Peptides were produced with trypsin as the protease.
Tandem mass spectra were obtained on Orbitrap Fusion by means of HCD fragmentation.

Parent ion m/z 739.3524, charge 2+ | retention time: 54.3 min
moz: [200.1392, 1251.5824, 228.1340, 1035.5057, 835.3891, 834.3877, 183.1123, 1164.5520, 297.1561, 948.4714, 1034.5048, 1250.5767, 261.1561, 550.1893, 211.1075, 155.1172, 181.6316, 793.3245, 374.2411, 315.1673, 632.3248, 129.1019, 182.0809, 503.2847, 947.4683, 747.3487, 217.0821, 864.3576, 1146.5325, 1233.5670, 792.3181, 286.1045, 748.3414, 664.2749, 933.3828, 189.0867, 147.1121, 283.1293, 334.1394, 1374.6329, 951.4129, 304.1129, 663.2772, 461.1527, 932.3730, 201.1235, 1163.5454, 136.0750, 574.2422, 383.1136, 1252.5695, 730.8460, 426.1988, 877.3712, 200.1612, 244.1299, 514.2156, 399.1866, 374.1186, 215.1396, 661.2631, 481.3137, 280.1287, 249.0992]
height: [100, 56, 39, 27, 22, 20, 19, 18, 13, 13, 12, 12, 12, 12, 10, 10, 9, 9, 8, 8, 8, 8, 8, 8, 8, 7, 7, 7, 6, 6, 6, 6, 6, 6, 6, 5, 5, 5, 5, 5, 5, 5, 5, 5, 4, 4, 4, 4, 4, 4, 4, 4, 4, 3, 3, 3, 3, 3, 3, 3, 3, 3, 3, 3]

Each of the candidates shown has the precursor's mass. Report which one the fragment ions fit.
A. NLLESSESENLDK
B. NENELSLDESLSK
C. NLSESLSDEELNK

C fits best.

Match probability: 99%
Fragment assignments:
ion	m/z
y1-H2O	129.1019
y1	147.1121
int. LS-H2O	183.1123
int. SE-CO	189.0867
a2	200.1392
int. LS	201.1235
b2-NH3	211.1075
int. SE	217.0821
b2	228.1340
y2-NH3	244.1299
y2	261.1561
int. SES-H2O	286.1045
b3-H2O	297.1561
int. SES	304.1129
b3	315.1673
int. DEE	374.1186
y3	374.2411
b4-H2O	426.1988
int. SDEE	461.1527
y4	503.2847
b5-NH3	514.2156
y5	632.3248
p-NH3++	730.8460
y6	747.3487
y7	834.3877
y8	947.4683
y9	1034.5048
y10	1163.5454
y11	1250.5767